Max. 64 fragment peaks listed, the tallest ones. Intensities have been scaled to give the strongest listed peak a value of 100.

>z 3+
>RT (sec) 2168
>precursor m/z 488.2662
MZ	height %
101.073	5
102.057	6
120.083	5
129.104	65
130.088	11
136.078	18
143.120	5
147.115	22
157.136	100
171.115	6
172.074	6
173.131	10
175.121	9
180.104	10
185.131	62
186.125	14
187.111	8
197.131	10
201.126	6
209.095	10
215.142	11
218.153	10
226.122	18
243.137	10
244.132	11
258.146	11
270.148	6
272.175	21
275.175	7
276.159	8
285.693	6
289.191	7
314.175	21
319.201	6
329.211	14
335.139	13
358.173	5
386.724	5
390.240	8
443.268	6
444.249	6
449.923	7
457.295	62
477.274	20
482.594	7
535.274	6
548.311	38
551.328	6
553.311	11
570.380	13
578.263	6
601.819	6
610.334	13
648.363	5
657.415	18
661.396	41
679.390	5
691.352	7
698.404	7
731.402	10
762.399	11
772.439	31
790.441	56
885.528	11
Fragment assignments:
ion	m/z
y1+ +R	175.121
y2+ +P	272.175
y4+ +GK	457.295
y5+ +L	570.380
y5++	285.693
y6+ +S	657.415
y6++	329.211
y7+ +D	772.439
y7++	386.724
y8+ +L	885.528
y8++	443.268
y10++ +GY	553.311
y11++ +N	610.334
y12+++ +K	449.923
b2+ +DK	244.132
b3+ +N	358.173
b5+ +GY	578.263
b6+ +L	691.352
y11-NH3++	601.819
b2-H2O+	226.122
parent-NH3+++	482.594
internal-SLG	258.146
internal-NGY	335.139
immonium Y	136.078
Top candidate: DKNGYLDSLGKPR (very strong)
Formula: C63H103N19O21
Backbone bonds with an ion: 10 of 12
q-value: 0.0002
Neutral mass: 1461.777 Da

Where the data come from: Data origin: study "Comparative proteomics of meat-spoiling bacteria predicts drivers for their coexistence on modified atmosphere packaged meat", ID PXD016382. Enzyme: trypsin. MS2 spectra: HCD, acquired on Q Exactive HF-X.